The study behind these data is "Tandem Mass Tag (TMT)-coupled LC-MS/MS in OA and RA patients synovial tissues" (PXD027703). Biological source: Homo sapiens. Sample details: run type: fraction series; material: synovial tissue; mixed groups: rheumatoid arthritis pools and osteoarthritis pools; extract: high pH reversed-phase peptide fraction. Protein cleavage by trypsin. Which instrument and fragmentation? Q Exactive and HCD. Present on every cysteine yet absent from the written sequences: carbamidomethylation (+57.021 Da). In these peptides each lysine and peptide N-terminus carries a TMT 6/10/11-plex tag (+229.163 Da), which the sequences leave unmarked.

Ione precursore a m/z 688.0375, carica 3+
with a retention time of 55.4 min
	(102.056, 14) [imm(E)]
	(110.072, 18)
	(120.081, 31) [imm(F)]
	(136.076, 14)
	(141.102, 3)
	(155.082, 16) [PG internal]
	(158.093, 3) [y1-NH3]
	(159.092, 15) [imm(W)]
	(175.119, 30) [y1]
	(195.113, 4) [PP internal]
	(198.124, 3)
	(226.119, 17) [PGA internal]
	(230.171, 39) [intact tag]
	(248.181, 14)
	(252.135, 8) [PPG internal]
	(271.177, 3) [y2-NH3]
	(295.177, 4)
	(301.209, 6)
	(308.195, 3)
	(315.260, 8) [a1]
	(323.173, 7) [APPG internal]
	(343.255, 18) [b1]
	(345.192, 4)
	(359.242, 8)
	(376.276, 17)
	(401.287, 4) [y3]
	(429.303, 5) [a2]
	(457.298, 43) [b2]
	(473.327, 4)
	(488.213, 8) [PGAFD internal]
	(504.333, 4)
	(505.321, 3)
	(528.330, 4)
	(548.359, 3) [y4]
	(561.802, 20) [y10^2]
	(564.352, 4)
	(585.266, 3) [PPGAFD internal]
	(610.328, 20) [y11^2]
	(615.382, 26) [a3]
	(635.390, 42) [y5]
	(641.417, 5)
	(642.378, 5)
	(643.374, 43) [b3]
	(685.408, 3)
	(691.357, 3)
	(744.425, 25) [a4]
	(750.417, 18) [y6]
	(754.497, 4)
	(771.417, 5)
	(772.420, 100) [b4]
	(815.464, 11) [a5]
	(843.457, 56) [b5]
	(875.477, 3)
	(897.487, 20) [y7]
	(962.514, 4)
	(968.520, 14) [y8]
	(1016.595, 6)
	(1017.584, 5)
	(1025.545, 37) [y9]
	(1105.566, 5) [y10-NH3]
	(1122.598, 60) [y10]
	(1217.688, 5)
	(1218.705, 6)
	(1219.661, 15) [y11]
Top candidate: LNWEAPPGAFDSFLLR (99%)
Molecular formula: C95[13C]4H145N22[15N]O25; Error: +1.0 ppm; Backbone bonds with an ion: 14 of 15; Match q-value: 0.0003; Neutral mass: 2061.091 Da; Residues the ladder does not order: none